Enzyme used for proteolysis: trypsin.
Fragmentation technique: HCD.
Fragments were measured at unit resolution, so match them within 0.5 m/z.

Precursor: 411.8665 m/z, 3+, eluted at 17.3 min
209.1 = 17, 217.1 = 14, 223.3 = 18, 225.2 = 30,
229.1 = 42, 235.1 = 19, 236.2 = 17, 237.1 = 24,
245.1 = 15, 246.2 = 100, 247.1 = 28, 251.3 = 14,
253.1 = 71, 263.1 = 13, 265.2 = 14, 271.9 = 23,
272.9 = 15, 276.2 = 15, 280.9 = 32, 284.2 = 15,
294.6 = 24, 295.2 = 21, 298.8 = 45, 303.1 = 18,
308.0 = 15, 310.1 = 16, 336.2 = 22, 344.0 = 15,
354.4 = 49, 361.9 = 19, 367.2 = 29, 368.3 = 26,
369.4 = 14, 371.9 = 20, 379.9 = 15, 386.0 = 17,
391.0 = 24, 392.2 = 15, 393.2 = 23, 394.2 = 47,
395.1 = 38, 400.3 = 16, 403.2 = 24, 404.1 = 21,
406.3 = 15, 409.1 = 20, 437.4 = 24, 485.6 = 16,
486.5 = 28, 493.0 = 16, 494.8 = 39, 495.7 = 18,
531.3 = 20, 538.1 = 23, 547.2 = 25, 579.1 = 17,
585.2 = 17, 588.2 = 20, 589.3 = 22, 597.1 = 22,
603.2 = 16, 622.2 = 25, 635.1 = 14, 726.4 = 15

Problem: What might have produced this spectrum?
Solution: {"DHTPHVEGDVK": "98%"}

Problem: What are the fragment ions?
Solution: y2 (246.2), b2 (253.1), b3 (354.4), b8^2+ (437.4), b9^2+ (494.8), y5 (547.2), b5 (588.2)